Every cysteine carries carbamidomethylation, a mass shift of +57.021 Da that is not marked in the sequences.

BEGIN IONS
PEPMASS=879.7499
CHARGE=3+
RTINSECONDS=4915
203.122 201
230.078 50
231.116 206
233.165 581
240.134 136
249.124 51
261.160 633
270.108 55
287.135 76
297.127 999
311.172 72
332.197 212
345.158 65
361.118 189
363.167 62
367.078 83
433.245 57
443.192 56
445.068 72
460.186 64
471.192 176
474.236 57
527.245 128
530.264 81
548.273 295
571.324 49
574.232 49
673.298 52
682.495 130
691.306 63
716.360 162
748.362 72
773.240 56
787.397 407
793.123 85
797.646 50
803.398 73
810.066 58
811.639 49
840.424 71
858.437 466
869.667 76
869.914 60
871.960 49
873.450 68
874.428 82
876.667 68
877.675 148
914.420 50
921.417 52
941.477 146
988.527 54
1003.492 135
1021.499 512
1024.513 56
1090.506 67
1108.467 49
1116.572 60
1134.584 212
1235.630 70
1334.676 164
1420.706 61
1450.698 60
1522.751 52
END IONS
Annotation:
203.12 → int MV-CO
230.08 → int DGG
231.12 → int MV
233.17 → a2
240.13 → int PAA
249.12 → int TF
261.16 → b2
287.14 → int TGQ
297.13 → y2
311.17 → int PAAA
332.20 → b3
345.16 → int GGMV
361.12 → int DGGM
363.17 → int TFN
433.25 → b4
474.24 → int PAAAY
530.26 → b5-H2O
548.27 → b5
716.36 → b7
787.40 → b8
840.42 → b9-H2O
858.44 → b9
1003.49 → b10-H2O
1021.50 → b10
1116.57 → b11-H2O
1134.58 → b11
1235.63 → b12
1420.71 → b14
Sequence: FLATDPAAAYITGQTFNVDGGMVMF - near certain, 99%
Calculated monoisotopic mass: 2636.2291 Da
Share of listed intensity explained: 69%
Bonds covered: 12 of 24
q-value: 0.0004
Protein match: 3-oxoacyl-[acyl-carrier-protein] reductase (fabG, P73574)
Residues: 223-247
Species: Synechocystis sp.
Precursor neutral mass: 2636.228 Da

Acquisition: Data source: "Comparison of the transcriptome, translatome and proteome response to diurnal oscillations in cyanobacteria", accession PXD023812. Taxonomy: Synechocystis sp. PCC 6803 substr. GT-I. The sample: strain: PCC 6803 substrain GT-I; material: cells; medium: BG-11; setting: turbidostat photobioreactor, artificial day-night light regime, 7% CO2. The digestion used trypsin. Tandem mass spectra were obtained on Q Exactive HF by means of HCD fragmentation.